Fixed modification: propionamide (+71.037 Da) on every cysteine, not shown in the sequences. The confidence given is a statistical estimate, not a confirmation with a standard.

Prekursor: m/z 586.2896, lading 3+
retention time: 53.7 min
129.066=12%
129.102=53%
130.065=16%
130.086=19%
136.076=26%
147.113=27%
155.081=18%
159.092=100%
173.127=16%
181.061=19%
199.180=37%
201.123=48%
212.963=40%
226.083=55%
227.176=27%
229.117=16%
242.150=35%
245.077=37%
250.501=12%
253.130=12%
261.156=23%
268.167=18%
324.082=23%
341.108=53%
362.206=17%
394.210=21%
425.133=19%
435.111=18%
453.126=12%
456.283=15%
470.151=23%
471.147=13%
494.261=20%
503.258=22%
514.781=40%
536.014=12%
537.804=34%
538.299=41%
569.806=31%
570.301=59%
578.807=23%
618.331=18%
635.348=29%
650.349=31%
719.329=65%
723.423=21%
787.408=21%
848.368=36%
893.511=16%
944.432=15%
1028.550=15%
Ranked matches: {"ENDEIQAGIHGVLSM[+15.9949]K": 0.90}
Precursor mass error: +0.5 ppm; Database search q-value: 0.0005; Taxon: Bos taurus; Stretches of unproven order: E1-E4, A7-I9, G11-V12, L13-M15
Peaks accounted for:
129.102	y1-H2O+
130.086	y1-NH3+
147.113	y1+
226.083	b2-H2O+
242.150	int. AGI
341.108	b3-H2O+
362.206	y7-CH4SO++
394.210	y7++
470.151	b4-H2O+
494.261	y4+
514.781	y10++
569.806	y11-H2O++
578.807	y11++
635.348	y12++
650.349	y6+
787.408	y7+
893.511	y9-CH4SO+
1028.550	y10+

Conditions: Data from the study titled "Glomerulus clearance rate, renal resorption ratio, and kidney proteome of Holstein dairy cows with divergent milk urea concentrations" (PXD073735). Species sampled: Bos taurus. Digestion of the proteins employed trypsin. The mass spectrometer used for acquisition was Q Exactive HF.